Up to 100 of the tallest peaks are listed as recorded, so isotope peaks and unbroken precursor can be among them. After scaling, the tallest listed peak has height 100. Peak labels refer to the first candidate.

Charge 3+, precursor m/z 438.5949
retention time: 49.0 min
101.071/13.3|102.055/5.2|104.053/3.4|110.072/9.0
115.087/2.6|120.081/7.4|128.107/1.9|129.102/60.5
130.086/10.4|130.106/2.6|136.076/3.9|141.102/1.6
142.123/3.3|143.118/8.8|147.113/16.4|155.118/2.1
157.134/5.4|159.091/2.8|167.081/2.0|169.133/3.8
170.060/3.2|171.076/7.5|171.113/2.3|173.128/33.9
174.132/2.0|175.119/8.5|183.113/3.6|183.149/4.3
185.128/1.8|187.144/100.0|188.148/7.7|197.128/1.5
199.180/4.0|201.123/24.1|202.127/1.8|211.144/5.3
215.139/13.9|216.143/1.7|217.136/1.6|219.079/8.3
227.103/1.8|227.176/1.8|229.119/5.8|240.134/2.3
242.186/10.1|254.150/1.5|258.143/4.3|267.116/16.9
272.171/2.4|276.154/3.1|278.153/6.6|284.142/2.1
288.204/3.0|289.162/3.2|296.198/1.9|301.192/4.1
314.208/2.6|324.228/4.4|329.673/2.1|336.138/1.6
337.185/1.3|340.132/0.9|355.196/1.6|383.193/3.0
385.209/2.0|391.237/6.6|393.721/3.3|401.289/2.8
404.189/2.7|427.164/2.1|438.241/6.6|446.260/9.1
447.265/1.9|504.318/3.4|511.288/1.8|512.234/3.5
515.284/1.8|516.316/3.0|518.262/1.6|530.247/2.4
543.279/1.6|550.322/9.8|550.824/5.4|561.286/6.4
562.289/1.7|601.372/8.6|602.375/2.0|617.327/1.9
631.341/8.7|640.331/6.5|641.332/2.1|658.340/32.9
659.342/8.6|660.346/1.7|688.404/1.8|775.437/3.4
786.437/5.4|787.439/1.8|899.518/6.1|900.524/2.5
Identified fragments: 147.113 -> y1 | 276.154 -> y2 | 446.260 -> y4 | 561.286 -> y5 | 658.340 -> y6 | 329.673 -> y6++ | 786.437 -> y7 | 393.721 -> y7++ | 899.518 -> y8 | 550.322 -> y10++ | 215.139 -> b2 | 129.102 -> y1-H2O | 130.086 -> y1-NH3 | 258.143 -> y2-H2O | 543.279 -> y5-H2O | 640.331 -> y6-H2O | 385.209 -> y7-NH3++ | 197.128 -> b2-H2O | 187.144 -> a2 | 296.198 -> LSI-H2O internal | 314.208 -> LSI internal | 383.193 -> PDGL internal | 512.234 -> PDGLE internal | 102.055 -> imm E | 130.106 -> y1-H2O isotope | 188.148 -> a2 isotope | 216.143 -> b2 isotope | 447.265 -> y4 isotope | 550.824 -> y10++ isotope | 562.289 -> y5 isotope | 641.332 -> y6-H2O isotope | 659.342 -> y6 isotope | 660.346 -> y6 2nd isotope | 787.439 -> y7 isotope | 900.524 -> y8 isotope
Proposed sequence: TLSIIKPDGLEK (99%)
Modifications: none; Elemental formula: C59H104N14O19; Monoisotopic mass: 1312.7602 Da; Precursor error: +2.0 ppm; Intensity explained: 52%; Cleavages seen: 8 of 11; Source protein: Nucleoside diphosphate kinase (ndk, Q1D6I7); Location: 6-17; Organism: Myxococcus xanthus; Residues whose order the peaks leave open: T1-L2, S3-I4, G9-L10

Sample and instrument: The biological material was derived from Myxococcus xanthus DK 1622. Recorded for this sample: strain: DK1622 derivative. Cleaved with trypsin. Analysis was carried out on Q Exactive.